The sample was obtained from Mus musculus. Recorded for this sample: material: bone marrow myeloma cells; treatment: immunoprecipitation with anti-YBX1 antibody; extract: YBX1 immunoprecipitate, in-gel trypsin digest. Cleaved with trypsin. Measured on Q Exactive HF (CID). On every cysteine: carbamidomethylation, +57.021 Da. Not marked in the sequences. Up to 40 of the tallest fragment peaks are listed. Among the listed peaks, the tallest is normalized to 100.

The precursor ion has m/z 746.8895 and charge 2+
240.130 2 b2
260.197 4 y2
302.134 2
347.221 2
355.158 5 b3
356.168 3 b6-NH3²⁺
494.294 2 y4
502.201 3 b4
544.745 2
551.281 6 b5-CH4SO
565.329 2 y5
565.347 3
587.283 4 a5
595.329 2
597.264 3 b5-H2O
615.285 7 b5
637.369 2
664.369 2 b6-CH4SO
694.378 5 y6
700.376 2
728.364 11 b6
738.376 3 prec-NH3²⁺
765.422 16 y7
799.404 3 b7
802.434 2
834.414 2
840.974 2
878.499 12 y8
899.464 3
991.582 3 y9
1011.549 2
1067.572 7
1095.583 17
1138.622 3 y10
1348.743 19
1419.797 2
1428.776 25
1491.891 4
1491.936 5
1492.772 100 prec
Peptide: (pyro)-EKDM(ox)LLAEAFSLK (prob. 70%)
Observed mass: 1491.764 Da